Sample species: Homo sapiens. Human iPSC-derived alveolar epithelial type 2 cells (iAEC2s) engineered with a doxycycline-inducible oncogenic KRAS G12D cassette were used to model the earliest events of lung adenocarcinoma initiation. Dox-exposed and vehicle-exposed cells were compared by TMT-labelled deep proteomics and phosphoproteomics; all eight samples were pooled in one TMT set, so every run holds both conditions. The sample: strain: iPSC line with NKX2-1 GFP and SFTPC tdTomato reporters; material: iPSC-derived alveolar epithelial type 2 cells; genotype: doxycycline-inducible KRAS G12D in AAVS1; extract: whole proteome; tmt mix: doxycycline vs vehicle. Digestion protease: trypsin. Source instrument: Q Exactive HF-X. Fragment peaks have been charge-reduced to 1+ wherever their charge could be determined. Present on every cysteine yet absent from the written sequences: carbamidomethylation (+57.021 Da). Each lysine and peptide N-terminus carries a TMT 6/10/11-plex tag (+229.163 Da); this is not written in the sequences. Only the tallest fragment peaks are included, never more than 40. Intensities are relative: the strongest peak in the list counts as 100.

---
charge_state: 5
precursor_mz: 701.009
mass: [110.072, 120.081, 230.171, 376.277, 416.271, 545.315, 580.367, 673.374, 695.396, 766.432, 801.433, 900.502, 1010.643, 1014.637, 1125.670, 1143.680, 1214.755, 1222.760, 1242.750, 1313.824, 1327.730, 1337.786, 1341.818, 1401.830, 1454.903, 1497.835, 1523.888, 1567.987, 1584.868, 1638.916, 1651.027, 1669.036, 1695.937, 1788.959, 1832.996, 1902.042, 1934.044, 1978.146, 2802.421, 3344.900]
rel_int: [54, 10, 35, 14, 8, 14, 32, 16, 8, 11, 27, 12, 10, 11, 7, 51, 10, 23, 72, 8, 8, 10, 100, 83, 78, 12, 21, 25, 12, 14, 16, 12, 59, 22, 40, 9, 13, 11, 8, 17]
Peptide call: GLQKEEVVLLTHGDSVDKVADGFK
Match confidence: almost certain, 99%
Other contenders: none
Cleavages seen: 16 of 23; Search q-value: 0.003; Organism: Homo sapiens; Stretches of unproven order: G1-E5, S15-V16, K18-V19, G22-F23
Peak identities: imm(H) 110.072, imm(F) 120.081, cleaved tag 230.171, y1 376.277, y3 580.367, y4 695.396, y5 766.432, b5 1014.637, b6-H2O 1125.670, b6 1143.680, a7 1214.755, y7 1222.760, b7 1242.750, a8 1313.824, y8 1337.786, b8 1341.818, b9 1454.903, y10 1523.888, b10 1567.987, y11 1638.916, b11-H2O 1651.027, b11 1669.036, y12 1695.937, y13 1832.996, y14 1934.044, b14 1978.146